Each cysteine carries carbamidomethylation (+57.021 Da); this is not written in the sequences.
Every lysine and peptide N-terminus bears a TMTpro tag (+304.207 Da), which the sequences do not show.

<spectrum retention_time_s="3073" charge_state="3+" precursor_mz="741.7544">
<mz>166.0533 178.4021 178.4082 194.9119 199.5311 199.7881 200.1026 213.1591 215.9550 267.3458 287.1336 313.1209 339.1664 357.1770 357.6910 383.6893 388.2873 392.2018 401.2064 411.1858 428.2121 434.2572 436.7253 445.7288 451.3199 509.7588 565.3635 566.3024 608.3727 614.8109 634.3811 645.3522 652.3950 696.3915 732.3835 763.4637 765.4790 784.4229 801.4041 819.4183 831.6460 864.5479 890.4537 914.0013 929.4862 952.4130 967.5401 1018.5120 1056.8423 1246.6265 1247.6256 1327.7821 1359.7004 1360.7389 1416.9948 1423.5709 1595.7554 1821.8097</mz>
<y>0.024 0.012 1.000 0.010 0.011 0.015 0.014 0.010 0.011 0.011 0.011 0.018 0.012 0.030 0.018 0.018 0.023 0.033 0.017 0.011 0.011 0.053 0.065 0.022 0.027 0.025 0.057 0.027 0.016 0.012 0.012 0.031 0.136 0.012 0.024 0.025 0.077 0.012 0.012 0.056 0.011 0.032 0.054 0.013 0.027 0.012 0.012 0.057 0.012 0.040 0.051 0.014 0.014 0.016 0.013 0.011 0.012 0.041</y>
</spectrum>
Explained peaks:
| m/z | ion |
|---|---|
| 451.3199 | y1 |
| 565.3635 | y2 |
| 652.3950 | y3 |
| 765.4790 | y4 |
| 864.5479 | y5 |
| 434.2572 | b1 |
| 645.3522 | b3 |
| 732.3835 | b4 |
| 819.4183 | b5 |
| 890.4537 | b6 |
| 1018.5120 | b7 |
| 1246.6265 | b9 |
| 1359.7004 | b10 |
| 634.3811 | y3-H2O |
| 801.4041 | b5-H2O |
| 287.1336 | int(SAQ) |
| 357.1770 | int(QID) |
| 428.2121 | int(AQID) |
| 1247.6256 | b9 iso1 |
Leading candidate: EPNSSAQIDIVISNK
Confidence in the match: very strong
Other possibilities: n/a
Modified residues: only the fixed ones; Elemental formula: C84[13C]14H165N21[15N]4O32; Calculated mass: 2222.2404 Da; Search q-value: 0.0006; Protein: Trifunctional purine biosynthetic protein adenosine-3 (GART, P22102); Position in protein: 830-844; Species: Homo sapiens; Order taken from the database: P2-N3, I8-D9

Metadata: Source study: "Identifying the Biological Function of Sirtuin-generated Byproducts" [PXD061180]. Sample from Homo sapiens. Experimental condition: strain: HCT116; material: cell lysate; extract: soluble fraction after 48-58 °C heat gradient; multiplexed treatments: water control, O-acetyl-ADP-ribose, ADP-ribose, nicotinamide, NAD, AMP (1 mM each). The proteins had been digested by trypsin. Instrument: Orbitrap Fusion Lumos, HCD.